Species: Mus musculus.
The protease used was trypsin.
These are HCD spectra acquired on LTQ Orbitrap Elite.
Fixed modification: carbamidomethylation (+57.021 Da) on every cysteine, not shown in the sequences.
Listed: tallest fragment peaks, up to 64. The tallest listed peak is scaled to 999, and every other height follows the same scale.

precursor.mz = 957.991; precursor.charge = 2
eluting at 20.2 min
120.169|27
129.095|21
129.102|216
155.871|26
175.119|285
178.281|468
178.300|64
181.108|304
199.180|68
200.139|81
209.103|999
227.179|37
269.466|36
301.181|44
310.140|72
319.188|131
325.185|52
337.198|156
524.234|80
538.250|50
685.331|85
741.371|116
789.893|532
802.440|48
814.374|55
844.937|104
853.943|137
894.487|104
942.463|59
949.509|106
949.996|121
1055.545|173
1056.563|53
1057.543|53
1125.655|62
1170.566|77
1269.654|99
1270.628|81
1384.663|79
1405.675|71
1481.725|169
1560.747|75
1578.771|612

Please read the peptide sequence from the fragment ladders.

Charge 2+ and m/z 957.991 put the neutral mass of the precursor at 1913.967 Da.

Series: y; read from: C-terminus; start: water plus a proton (19.018):
y1 175.119: +156.101 = R
y? 685.331: +510.212 = a stretch that the mass alone does not identify
y? 814.374: +129.043 = E
y? 942.463: +128.089 = K
y? 1055.545: +113.082 = L/I
y? 1170.566: +115.021 = D
y? 1269.654: +99.088 = V
y? 1384.663: +115.009 = D
y? 1481.725: +97.062 = P
y? 1578.771: +97.046 = P
Whole peptide (MH+) minus the last y ion: 336.20 = a stretch that the mass alone does not identify

Take a proton (1.007) as the start and read the b series from the N-terminus:
b2 209.103: +208.096 = a mass that would fit A + H
b3 337.198: +128.095 = K

Result: <208.096>KPPDVDLKE<510.212>R, incomplete where a mass is shown. Mass does not tell L from I, so L stands for either.

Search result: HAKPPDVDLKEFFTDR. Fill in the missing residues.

The gap of 208.096 is HA, calculated 208.096.
The gap of 510.212 is FFTD, calculated 510.211.
Whole peptide: calculated 1913.964 Da, measured 1913.967.

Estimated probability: 99%
Annotated peaks:
- y1, 175.119
- a2, 181.108
- internal-AK, 200.139
- b2, 209.103
- internal-PPD, 310.140
- b3-H2O, 319.188
- b3, 337.198
- internal-PPDVD, 524.234
- y5, 685.331
- y12++, 741.371
- y13++, 789.893
- y6, 814.374
- y14-H2O++, 844.937
- y14++, 853.943
- y7, 942.463
- y8, 1055.545
- y9, 1170.566
- y10, 1269.654
- y11, 1384.663
- y12, 1481.725
- y13-H2O, 1560.747
- y13, 1578.771